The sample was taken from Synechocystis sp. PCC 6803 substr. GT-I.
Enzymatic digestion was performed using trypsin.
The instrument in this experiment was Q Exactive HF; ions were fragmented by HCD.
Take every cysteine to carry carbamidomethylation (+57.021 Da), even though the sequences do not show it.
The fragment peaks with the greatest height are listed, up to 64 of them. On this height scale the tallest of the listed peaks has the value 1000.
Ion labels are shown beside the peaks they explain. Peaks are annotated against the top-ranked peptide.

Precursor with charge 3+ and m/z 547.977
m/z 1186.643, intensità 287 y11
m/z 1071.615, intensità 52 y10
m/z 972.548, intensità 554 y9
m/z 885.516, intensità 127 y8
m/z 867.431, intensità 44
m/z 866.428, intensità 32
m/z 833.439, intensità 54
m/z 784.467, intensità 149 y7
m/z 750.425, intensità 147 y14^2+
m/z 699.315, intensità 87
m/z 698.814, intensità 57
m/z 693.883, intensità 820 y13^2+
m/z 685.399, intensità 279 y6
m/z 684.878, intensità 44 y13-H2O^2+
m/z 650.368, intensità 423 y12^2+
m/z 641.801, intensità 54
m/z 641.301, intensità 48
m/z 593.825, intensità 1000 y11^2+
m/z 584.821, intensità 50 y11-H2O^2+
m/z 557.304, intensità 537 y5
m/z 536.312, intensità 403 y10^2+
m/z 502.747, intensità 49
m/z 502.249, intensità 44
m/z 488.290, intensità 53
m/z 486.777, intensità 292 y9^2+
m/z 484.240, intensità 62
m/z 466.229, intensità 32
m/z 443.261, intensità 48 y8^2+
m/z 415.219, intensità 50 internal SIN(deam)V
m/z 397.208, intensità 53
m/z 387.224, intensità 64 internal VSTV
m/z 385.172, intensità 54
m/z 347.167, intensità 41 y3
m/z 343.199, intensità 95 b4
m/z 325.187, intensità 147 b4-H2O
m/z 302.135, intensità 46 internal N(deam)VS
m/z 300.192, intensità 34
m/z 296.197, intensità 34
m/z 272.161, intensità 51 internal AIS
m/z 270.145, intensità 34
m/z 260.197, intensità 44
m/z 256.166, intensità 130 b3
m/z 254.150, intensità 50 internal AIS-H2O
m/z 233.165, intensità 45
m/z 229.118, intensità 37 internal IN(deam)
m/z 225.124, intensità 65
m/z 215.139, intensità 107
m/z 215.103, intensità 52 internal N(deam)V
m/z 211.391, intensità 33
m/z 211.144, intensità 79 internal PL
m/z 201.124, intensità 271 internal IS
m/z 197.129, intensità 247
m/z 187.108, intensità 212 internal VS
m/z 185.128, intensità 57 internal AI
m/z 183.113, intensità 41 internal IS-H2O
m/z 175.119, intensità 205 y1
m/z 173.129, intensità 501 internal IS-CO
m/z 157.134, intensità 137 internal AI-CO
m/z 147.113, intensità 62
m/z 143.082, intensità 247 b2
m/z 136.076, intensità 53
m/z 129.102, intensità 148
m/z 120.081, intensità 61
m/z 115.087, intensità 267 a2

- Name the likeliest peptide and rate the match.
  AAISIN(deam)VSTVKPLGDR
Certainty: 0.99
Competing matches: nothing close

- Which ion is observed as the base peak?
  It is y11^2+ at m/z 593.825: the last 11 residues (NVSTVKPLGDR), charge 2+.

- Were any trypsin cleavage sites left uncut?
  Zero missed sites.

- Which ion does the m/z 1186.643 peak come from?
  m/z 1186.643 is identified as y11, representing the last 11 residues (NVSTVKPLGDR), charge 1+.

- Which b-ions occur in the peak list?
  b2, b3 and b4.